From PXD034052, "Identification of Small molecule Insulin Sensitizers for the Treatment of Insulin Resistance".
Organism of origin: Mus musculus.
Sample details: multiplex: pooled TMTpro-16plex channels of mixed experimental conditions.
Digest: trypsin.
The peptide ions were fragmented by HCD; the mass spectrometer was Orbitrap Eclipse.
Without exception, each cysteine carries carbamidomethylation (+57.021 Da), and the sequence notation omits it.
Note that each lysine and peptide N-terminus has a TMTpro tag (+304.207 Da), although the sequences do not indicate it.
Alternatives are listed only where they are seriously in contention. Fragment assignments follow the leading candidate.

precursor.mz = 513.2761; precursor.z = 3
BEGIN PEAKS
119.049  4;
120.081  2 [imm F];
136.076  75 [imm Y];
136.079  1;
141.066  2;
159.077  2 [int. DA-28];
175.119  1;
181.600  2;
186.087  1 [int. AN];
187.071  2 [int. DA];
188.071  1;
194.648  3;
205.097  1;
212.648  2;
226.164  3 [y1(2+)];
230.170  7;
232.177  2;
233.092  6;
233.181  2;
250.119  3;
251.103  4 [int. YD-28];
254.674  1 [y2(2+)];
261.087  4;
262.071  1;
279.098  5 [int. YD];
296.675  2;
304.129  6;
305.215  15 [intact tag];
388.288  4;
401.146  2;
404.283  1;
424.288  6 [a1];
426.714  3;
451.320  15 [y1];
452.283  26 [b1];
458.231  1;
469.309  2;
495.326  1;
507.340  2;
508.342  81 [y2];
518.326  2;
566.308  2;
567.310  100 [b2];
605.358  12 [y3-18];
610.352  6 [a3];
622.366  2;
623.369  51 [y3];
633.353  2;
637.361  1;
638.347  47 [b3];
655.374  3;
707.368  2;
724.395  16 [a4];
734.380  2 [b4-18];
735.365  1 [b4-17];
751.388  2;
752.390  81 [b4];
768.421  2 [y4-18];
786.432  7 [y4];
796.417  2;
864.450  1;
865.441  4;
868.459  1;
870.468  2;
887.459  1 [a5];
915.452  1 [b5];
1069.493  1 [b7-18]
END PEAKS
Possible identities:
1. FDANYDGK [99%]
Error: -0.3 ppm
Bonds covered: 7 of 7
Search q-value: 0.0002
Precursor neutral mass: 1536.806 Da
Cleavage: one end was not made by the enzyme